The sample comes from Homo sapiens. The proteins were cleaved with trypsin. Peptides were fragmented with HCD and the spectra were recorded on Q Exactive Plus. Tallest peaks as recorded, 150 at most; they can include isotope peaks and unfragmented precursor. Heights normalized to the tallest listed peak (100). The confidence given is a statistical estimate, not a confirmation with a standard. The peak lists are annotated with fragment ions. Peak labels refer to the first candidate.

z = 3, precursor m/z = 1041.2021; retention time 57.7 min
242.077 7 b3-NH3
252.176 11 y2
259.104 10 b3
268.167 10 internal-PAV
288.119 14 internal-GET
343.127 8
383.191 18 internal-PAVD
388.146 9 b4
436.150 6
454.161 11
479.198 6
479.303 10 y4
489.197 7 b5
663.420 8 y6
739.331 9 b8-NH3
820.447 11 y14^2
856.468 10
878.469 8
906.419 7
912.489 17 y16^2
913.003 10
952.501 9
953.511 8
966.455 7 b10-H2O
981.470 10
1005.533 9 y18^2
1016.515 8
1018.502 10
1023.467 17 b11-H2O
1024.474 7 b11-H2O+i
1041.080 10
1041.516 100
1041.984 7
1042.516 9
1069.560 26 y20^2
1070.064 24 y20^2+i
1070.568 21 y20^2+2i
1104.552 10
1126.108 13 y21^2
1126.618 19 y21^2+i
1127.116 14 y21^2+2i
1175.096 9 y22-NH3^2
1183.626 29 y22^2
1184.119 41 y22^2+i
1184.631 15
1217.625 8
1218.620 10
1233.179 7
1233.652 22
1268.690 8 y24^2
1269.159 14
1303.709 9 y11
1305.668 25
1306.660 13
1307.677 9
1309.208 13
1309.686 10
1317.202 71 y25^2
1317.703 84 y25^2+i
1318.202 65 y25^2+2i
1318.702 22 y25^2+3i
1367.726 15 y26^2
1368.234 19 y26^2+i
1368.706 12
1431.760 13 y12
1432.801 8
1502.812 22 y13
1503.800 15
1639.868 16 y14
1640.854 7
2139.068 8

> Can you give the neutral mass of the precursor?
Applying (m/z − 1.00728) × 3 yields 3120.584 Da.

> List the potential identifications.
SNGETPAVDIGAADLAHAQQQQQQALQVAR[Label:13C(6)] [secure]

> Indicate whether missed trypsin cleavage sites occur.
No missed cleavages.

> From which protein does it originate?
Forkhead box protein P1 (FOXP1, Q9H334), residues 37 to 66.

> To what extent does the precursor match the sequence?
Compared with the calculated m/z (1041.1954), the error amounts to +6.4 ppm.